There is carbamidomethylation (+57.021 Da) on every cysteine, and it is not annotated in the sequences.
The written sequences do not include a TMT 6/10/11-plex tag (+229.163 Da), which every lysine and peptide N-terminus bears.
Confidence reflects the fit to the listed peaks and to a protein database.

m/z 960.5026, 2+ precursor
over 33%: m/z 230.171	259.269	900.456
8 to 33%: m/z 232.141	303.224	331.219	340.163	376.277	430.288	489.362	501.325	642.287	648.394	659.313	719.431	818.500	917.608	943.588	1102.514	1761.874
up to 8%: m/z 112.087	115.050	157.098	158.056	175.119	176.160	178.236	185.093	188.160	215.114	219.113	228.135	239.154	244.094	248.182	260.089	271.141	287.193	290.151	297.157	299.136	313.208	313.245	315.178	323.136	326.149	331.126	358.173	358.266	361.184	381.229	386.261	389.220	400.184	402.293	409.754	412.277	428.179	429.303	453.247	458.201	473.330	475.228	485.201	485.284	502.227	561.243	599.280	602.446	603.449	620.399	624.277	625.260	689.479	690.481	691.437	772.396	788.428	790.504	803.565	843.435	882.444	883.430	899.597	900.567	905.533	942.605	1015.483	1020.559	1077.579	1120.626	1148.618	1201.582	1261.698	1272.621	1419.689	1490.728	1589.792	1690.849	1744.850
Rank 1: TVAFAVSDGALPSNEGR
Match confidence: very strong, 99%
Other contenders: none found
Modifications: only the fixed ones; Molecular formula: C80[13C]4H135N22[15N]O28; Share of listed intensity explained: 57%; Bonds covered: 15 of 16; Protein: Alanine--tRNA ligase (alaS, O34526); Protein positions: 284-300; Neutral mass: 1918.991 Da; Residues the ladder does not order: P12-S13
Identified fragments:
  175.119 y1+
  232.141 y2+
  361.184 y3+
  475.228 y4+
  659.313 y6+
  772.396 y7+
  843.435 y8+
  900.456 y9+
  1015.483 y10+
  1102.514 y11+
  1201.582 y12+
  1272.621 y13+
  1419.689 y14+
  1490.728 y15+
  1589.792 y16+
  331.219 b1+
  430.288 b2+
  501.325 b3+
  648.394 b4+
  719.431 b5+
  818.500 b6+
  905.533 b7+
  1020.559 b8+
  1077.579 b9+
  1148.618 b10+
  1261.698 b11+
  215.114 y2-NH3+
  458.201 y4-NH3+
  642.287 y6-NH3+
  882.444 y9-H2O+
  883.430 y9-NH3+
  412.277 b2-H2O+
  303.224 a1+
  402.293 a2+
  473.330 a3+
  620.399 a4+
  691.437 a5+
  790.504 a6+
  1120.626 a10+
  157.098 internal PS-CO
  185.093 internal PS
  219.113 internal AF
  244.094 internal NE
  260.089 internal SDG
  290.151 internal AFA
  299.136 internal PSN
  331.126 internal SNE
  389.220 internal VAFA
  428.179 internal PSNE
  485.201 internal PSNEG
  112.087 immonium R-NH3
  230.171 intact tag

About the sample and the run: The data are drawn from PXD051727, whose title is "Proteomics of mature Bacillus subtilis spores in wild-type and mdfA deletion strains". Species of origin: Bacillus subtilis PY79. Sample conditions: strain: PY79; material: mature spores; extract: high pH reversed-phase peptide fraction; fraction: 4. Enzymatic digestion was performed using trypsin. Instrument | Orbitrap Fusion.